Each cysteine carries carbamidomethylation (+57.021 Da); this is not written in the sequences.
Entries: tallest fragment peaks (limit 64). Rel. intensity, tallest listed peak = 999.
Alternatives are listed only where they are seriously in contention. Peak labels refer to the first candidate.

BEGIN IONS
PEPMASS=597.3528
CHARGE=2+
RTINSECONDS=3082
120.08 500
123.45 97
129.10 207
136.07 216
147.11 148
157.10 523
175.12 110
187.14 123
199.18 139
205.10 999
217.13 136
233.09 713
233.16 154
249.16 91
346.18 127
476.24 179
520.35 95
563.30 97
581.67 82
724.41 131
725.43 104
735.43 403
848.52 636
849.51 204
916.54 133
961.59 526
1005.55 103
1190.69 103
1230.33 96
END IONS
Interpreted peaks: 147.11 is y1; 520.35 is y4; 735.43 is y6; 848.52 is y7; 961.59 is y8; 233.09 is b2; 346.18 is b3; 129.10 is y1-H2O; 205.10 is a2; 476.24 is internal LSQF; 120.08 is Imm-F
Plausible peptides:
1. TMILSQFLIK	firm
PTMs: none | Theoretical neutral mass: 1192.6890 Da | Precursor mass error: +1.7 ppm | Bonds covered: 5 of 9 | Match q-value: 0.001 | Measured neutral mass: 1192.691 Da | Order not fixed by the main ion series: T1-M2, S5-Q6, F7-I9

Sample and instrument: Protease for the digest: trypsin. MS/MS on Orbitrap Exploris 480, fragmentation by HCD.